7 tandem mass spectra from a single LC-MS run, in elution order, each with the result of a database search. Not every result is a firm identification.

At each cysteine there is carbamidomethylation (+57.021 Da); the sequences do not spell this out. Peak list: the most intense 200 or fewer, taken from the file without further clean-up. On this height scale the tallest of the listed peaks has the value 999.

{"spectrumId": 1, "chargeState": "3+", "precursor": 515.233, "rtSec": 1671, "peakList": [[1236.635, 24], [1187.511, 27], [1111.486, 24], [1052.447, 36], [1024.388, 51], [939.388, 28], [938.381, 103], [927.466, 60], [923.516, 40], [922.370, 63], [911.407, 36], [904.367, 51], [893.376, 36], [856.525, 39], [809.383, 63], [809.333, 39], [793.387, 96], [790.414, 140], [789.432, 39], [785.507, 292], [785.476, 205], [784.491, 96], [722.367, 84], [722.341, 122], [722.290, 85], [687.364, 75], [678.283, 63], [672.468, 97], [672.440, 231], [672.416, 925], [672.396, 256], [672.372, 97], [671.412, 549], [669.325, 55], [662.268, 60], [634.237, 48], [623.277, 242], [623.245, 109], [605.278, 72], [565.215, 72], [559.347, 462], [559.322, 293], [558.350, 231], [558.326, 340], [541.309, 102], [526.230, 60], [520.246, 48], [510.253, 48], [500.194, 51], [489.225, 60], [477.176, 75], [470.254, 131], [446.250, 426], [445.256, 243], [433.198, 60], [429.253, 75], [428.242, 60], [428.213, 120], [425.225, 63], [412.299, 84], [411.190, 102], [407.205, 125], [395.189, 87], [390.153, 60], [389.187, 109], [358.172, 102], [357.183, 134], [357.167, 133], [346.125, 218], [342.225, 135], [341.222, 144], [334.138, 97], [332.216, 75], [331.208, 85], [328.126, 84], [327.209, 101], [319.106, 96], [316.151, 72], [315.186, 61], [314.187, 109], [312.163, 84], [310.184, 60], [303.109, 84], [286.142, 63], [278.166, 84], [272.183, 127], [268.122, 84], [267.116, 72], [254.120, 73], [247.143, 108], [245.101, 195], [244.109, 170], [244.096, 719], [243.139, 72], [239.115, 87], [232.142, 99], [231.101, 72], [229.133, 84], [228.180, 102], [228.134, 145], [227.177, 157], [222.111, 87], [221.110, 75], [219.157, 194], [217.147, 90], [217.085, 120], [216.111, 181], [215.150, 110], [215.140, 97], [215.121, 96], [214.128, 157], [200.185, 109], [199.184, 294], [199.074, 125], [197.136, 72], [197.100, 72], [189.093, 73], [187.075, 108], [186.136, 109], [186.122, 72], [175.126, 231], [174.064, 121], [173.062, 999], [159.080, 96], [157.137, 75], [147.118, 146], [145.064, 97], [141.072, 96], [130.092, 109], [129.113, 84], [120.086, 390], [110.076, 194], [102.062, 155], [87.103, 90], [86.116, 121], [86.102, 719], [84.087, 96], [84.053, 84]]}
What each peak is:
130.092: y_1-NH3
147.118: y_1
159.080: a_2
187.075: b_2
278.166: y_2
334.138: b_3
389.187: y_3-H2O
407.205: y_3
433.198: b_4
520.246: b_5
605.278: y_5-H2O
623.277: y_5
662.268: b_6-H2O
722.341: y_6
793.387: y_7
1111.486: y_10
Candidate: GEFVSCAAVSEEMK, 0.90
PTMs: only the fixed ones | Calculated monoisotopic mass: 1542.6694 Da | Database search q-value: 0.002 | Residues whose order the peaks leave open: G1-E2, C6-A7, S10-E11
Further peaks fit a co-eluting peptide: DGAILINVGR (2+), giving b_2 173.062, y_2 232.142, b_3 244.096, y_3 331.208, b_4 357.183, y_4 445.256, y_5 558.350

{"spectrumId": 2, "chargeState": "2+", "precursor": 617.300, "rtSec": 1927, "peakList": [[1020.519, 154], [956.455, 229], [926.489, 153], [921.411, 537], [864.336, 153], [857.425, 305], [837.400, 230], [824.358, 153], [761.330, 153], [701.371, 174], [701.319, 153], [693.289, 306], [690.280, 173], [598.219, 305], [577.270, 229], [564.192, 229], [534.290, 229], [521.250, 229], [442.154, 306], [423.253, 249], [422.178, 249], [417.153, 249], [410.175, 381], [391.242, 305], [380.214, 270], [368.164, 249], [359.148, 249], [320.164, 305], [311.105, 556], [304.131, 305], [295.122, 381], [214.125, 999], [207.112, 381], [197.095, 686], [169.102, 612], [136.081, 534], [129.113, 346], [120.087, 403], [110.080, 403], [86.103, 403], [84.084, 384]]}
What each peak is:
84.084: immonium K-NH3
197.095: b_2-NH3
214.125: b_2
320.164: internal-VGY
391.242: y_3
442.154: internal-M[Oxidation]YM
701.319: y_5
857.425: y_7-CH4SO
921.411: y_7
1020.519: y_8
Candidate: VNVGYM[Oxidation]YMIK, 0.75; else VNVGYMYM[Oxidation]IK, 0.15
Protein's organism: Helicobacter pylori

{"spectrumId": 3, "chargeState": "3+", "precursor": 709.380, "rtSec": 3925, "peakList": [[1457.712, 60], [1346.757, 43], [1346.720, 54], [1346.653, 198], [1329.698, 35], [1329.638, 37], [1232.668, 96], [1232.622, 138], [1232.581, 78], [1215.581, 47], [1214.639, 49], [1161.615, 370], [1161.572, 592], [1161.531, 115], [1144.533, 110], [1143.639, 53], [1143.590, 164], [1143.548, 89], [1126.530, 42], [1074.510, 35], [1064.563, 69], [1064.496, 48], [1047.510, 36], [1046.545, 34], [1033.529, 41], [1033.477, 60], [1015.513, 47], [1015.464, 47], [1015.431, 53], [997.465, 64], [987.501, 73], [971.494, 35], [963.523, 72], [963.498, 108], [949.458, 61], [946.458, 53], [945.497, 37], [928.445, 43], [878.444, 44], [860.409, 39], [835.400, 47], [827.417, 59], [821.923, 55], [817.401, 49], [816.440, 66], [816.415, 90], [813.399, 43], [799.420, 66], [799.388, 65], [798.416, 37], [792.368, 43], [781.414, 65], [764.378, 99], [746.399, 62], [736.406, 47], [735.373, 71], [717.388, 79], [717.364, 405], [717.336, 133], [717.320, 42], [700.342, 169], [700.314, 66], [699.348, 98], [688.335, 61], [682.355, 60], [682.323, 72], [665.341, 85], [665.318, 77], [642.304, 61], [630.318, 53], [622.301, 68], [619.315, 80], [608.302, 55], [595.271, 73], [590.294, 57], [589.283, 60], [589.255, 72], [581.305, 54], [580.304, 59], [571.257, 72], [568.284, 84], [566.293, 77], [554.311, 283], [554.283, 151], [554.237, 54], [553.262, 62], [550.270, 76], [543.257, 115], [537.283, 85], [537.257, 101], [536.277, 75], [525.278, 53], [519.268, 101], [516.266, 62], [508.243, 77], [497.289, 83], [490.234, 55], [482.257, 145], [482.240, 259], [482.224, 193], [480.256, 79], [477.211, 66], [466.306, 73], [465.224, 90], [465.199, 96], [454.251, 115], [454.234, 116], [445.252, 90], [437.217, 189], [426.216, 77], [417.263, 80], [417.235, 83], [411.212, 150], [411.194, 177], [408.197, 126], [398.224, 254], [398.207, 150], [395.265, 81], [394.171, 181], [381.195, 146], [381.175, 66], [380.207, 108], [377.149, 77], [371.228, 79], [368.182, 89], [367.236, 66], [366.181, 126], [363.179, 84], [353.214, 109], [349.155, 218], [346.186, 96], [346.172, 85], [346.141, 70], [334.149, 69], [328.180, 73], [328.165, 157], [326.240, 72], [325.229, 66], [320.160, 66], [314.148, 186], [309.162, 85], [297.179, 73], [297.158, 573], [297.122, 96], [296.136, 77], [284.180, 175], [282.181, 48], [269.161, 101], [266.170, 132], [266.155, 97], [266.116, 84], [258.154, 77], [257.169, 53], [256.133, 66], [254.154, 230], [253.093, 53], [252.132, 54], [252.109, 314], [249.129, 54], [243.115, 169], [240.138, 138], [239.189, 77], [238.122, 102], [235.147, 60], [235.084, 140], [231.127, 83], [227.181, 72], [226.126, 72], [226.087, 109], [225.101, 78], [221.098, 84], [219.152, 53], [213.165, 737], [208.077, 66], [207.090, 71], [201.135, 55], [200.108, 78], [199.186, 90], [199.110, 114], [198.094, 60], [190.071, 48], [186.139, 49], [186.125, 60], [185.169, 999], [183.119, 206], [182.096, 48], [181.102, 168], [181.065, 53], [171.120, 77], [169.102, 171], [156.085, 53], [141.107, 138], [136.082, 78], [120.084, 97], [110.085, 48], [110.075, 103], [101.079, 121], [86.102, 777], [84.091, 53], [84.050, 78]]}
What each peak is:
185.169: a_2
213.165: b_2
238.122: internal-SAP-H2O
240.138: internal-APA
256.133: internal-SAP
284.180: y_2
297.158: internal-PAQ
314.148: internal-AQN
320.160: internal-VYG
326.240: b_3
328.165: internal-PTF-H2O
346.172: internal-PTF
380.207: y_3-H2O
381.195: y_3-NH3
395.265: b_4-H2O
398.207: y_3
408.197: internal-GVNH
411.194: internal-PAQN
466.306: b_5-H2O
480.256: y_4-NH3
482.240: internal-PAQNA
482.257: y_8++
497.289: y_4
537.283: y_5-NH3
554.311: y_5
608.302: y_11-NH3++
665.341: y_12-NH3++
700.342: y_6-NH3
717.364: y_6
764.378: y_14-H2O++
799.420: y_7-NH3
813.399: y_15-NH3++
816.415: y_7
821.923: y_15++
946.458: y_8-NH3
963.498: y_8
1046.545: y_9-H2O
1047.510: y_9-NH3
1064.563: y_9
1143.590: y_10-H2O
1144.533: y_10-NH3
1161.615: y_10
1214.639: y_11-H2O
1215.581: y_11-NH3
1232.622: y_11
1329.638: y_12-NH3
1346.653: y_12
1457.712: y_13-NH3
Candidate: VIISAPAQNAPTFVYGVNHK, 0.99
PTMs: none | Calculated monoisotopic mass: 2125.1320 Da | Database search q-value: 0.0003 | Residues whose order the peaks leave open: V1-I2, S4-A5, P6-Q8, H19-K20

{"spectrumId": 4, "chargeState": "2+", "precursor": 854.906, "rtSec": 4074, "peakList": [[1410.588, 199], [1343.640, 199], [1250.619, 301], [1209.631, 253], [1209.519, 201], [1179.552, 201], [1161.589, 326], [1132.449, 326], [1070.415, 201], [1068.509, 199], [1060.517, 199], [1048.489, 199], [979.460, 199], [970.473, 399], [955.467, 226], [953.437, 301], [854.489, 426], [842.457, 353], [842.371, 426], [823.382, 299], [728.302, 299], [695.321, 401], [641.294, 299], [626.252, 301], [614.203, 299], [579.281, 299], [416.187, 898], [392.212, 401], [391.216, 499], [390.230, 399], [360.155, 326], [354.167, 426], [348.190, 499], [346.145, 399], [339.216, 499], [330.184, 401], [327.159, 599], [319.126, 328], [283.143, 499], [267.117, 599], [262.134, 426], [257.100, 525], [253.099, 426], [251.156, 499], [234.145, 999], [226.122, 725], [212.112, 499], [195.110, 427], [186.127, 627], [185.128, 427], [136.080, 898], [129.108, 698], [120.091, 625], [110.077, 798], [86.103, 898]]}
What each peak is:
186.127: b_2
234.145: y_2
283.143: b_3-H2O
330.184: y_3-H2O
348.190: y_3
416.187: b_4
641.294: b_6
695.321: y_6
842.371: y_7
955.467: y_8
1068.509: y_9
1179.552: y_10-NH3
1343.640: b_12-H2O
Candidate: GKDDPQLIFESMNSK, 0.99
PTMs: none | Calculated monoisotopic mass: 1707.8138 Da | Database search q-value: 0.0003 | Residues whose order the peaks leave open: G1-K2, P5-Q6, E10-M12, S14-K15

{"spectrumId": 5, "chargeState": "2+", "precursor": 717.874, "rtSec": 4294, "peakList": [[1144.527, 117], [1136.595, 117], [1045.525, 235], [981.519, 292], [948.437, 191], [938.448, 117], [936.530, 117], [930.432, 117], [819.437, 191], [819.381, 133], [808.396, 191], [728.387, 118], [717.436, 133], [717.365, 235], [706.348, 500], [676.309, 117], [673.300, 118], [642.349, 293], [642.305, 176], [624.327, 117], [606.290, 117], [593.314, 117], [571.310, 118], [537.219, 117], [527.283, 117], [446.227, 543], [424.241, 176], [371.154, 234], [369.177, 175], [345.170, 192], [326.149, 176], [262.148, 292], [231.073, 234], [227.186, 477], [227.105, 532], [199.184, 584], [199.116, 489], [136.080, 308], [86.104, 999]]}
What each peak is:
199.184: a_2
227.186: b_2
262.148: y_2
345.170: y_3-H2O
446.227: y_4-CH4SO
642.349: y_6-CH4SO
706.348: y_6
819.437: y_7
930.432: y_8-H2O
981.519: y_9-CH4SO
1045.525: y_9
Candidate: ILYPELPVM[Oxidation]TDK, 0.60; else IIYPELPVM[Oxidation]TDK, 0.30

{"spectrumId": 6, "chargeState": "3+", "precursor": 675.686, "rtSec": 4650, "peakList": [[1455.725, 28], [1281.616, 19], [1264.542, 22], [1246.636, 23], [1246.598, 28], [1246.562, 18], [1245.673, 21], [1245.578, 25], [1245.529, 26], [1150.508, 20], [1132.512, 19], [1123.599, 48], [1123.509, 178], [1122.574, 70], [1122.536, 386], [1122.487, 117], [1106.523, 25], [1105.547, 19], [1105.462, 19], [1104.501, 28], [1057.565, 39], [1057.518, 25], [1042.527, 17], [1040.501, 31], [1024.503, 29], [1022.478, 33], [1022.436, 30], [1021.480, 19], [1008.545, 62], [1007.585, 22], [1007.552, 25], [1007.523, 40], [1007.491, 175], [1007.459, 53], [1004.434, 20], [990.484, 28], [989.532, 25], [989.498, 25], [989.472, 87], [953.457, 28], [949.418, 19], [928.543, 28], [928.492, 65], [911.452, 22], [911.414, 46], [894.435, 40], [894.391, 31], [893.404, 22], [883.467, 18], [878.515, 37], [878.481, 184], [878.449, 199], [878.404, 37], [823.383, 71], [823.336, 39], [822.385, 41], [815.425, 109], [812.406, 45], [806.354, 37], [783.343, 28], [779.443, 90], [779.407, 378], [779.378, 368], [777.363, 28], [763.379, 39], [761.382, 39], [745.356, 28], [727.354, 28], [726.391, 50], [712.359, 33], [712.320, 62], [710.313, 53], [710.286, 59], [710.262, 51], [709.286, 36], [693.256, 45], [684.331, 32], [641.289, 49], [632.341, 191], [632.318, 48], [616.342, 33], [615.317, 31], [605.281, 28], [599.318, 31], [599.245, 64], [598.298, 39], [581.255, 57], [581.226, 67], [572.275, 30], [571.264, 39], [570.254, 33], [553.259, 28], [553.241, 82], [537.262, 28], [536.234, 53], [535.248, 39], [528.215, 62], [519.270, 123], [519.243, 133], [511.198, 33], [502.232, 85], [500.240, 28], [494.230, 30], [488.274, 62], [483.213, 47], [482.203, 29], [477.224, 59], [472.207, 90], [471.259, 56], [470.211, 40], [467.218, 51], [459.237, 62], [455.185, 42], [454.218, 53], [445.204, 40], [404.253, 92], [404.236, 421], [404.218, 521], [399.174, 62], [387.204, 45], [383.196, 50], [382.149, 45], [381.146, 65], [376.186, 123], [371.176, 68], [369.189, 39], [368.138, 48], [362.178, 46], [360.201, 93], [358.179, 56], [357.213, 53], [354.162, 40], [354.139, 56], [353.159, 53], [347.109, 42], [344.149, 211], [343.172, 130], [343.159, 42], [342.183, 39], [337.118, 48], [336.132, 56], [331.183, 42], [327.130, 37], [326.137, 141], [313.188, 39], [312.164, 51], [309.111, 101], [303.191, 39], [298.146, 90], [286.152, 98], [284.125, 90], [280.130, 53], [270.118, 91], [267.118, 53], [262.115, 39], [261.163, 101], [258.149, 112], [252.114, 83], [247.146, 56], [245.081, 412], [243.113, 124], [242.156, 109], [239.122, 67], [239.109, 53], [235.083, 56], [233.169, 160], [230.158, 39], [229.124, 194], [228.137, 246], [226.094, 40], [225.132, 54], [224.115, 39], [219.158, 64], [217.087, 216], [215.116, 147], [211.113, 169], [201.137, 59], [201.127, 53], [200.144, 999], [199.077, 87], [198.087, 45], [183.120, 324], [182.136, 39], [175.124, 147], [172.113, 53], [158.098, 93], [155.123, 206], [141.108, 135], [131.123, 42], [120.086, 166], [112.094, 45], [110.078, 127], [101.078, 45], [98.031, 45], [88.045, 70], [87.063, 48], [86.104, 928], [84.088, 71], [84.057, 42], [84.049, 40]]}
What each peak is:
230.158: a_3
258.149: b_3
357.213: y_3-NH3
471.259: y_4-NH3
488.274: y_4
599.318: y_5-NH3
616.342: y_5
632.341: b_12-H2O++
727.354: y_6-NH3
815.425: y_7
928.492: y_8
1040.501: y_9-NH3
1057.565: y_9
1281.616: b_12
1455.725: y_12
Candidate: SGIIQAFNHEIAQQNQVK, 0.60
Further peaks fit a co-eluting peptide: NIDEVFIDTAGR (2+), giving b_2 228.137, b_3 343.159, b_4 472.207, b_5 571.264, y_7 779.407, y_8 878.481, y_9 1007.523, y_10 1122.536

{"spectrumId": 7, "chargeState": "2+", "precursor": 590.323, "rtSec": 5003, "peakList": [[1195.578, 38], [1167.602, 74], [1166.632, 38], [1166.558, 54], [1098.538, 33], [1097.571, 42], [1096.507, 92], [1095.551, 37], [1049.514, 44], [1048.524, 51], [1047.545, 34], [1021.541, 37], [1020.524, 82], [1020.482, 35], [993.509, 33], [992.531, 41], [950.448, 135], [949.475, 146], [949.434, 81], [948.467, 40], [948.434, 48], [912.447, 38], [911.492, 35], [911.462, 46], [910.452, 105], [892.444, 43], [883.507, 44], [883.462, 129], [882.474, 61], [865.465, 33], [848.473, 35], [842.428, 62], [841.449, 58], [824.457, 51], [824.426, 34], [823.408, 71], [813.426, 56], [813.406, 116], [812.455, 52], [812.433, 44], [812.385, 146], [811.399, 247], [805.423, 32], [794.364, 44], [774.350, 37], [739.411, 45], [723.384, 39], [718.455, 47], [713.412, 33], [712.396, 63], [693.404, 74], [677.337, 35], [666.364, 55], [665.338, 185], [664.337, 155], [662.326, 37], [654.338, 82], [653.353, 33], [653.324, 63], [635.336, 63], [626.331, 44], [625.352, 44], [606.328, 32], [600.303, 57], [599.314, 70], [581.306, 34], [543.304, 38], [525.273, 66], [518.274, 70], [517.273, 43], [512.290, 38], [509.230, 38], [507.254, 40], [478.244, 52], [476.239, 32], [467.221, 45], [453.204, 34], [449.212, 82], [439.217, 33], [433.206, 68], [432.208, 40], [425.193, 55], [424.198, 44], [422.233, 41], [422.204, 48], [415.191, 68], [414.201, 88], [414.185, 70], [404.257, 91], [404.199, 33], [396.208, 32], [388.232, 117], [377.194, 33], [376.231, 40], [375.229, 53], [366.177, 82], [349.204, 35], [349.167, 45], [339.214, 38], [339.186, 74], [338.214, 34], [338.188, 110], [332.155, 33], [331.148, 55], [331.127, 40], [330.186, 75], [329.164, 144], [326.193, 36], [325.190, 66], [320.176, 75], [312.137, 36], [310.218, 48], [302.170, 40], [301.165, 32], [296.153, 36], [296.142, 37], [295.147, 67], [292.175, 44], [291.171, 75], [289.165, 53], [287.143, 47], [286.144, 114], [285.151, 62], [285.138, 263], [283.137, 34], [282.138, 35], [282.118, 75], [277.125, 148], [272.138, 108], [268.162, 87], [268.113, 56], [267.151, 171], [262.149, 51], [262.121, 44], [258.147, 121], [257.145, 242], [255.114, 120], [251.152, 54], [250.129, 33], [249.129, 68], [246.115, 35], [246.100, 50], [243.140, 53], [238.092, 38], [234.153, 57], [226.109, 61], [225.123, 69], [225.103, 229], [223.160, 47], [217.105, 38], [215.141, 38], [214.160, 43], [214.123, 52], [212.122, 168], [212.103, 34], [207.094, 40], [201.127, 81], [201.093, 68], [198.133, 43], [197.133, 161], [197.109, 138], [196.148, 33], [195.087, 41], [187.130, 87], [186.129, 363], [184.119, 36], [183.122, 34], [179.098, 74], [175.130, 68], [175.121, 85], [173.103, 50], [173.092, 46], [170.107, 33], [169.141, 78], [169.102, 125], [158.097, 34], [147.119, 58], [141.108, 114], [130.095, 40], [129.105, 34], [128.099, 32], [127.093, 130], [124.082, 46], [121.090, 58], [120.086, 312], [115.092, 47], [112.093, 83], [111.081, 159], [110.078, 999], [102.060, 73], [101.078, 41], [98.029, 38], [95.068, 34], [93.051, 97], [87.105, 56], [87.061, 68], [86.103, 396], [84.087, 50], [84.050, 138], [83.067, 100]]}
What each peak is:
158.097: y_1-NH3
175.121: y_1
320.176: y_2-H2O
338.188: y_2
449.212: y_3-H2O
467.221: y_3
581.306: parent-H2O++
713.412: b_7
824.457: b_8-H2O
Candidate: TRAILASEYR, 0.60
Further peaks fit a co-eluting peptide: NVGDRPVQIGSHFHFFEVNR (4+), giving b_2 214.123, y_2 289.165, y_3 388.232, y_4 517.273, y_5 664.337, y_6 811.399, y_7 948.467, y_8 1095.551

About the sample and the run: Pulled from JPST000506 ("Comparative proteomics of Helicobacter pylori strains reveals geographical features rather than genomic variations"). The sample: organism: Helicobacter pylori. The protease here was trypsin.